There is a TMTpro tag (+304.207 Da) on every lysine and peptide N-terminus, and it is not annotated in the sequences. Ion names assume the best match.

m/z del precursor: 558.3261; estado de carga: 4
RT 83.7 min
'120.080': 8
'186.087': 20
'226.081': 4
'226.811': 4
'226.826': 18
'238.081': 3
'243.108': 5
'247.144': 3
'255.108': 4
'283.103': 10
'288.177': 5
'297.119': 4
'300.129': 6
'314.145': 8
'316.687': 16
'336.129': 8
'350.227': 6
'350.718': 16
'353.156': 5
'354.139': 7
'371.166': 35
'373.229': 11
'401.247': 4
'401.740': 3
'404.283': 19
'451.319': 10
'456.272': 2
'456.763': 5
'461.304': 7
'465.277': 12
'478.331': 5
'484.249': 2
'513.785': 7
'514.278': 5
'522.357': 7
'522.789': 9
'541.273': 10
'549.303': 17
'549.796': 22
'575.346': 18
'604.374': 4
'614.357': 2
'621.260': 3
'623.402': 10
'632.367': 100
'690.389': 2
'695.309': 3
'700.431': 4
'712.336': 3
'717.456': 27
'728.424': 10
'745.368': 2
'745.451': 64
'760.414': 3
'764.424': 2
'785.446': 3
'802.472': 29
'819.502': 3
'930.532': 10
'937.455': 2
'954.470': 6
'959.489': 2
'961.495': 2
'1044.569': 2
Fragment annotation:
m/z 451.32: y1 +K
m/z 522.36: y2 +A
m/z 623.40: y3 +T
m/z 404.28: b1 +V
m/z 461.30: b2 +G
m/z 575.35: b3 +N
m/z 632.37: b4 +G
m/z 745.45: b5 +I
m/z 802.47: b6 +G
m/z 930.53: b7 +Q
m/z 1044.57: b8 +N
m/z 614.36: b4-H2O
m/z 728.42: b5-NH3
m/z 785.45: b6-NH3
m/z 604.37: a4
m/z 717.46: a5
m/z 186.09: internal GQ
m/z 243.11: internal QN
m/z 247.14: internal FV
m/z 300.13: internal GQN
m/z 314.15: internal QNA
m/z 371.17: internal GQNA
m/z 120.08: immonium F
Best match: VGNGIGQNAFVFVTAK
Match confidence: 99%
PTMs: only the fixed ones
Explained intensity: 61%
Cleavages seen: 11 of 15
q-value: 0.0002
Protein's organism: Bdellovibrio bacteriovorus
Precursor neutral mass: 2229.275 Da

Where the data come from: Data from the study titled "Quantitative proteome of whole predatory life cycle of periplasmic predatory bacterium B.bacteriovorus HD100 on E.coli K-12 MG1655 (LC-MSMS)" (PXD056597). In terms of species, the sample is from Bdellovibrio bacteriovorus HD100. Sample conditions: strain: HD100 and K-12 MG1655; material: cell pellet; genotype: wild type; medium: Ca/HEPES buffer. The peptides come from proteins digested with trypsin. Measured on Orbitrap Fusion Lumos.